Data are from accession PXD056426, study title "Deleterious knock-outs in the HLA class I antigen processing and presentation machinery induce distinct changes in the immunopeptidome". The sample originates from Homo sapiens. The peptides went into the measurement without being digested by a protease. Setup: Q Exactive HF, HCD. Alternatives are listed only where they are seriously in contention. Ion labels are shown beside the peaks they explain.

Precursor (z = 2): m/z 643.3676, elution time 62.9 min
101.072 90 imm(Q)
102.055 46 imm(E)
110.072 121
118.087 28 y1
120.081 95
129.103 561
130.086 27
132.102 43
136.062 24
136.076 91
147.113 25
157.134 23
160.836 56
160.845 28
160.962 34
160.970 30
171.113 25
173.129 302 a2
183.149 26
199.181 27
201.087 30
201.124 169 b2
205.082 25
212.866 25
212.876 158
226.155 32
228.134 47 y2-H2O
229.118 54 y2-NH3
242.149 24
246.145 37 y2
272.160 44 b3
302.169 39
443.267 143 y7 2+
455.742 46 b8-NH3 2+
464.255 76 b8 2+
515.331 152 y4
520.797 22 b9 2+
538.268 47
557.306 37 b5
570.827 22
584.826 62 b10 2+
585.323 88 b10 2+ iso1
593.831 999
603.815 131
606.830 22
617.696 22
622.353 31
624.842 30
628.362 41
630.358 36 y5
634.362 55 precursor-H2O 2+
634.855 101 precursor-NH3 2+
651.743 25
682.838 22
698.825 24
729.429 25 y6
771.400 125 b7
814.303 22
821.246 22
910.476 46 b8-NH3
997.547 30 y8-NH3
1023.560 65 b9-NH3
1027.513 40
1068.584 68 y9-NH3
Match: SLAERVDRLQV
Certainty: near certain, 99%
Close rivals: none
Modified residues: none
Molecular formula: C54H96N18O18
Monoisotopic mass: 1284.7150 Da
Bonds covered: 9 of 10
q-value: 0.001
Protein match: Actin-binding protein WASF2 (WASF2, Q9Y6W5)
Position in protein: 67-77
Species: Homo sapiens
Residues whose order the peaks leave open: S1-L2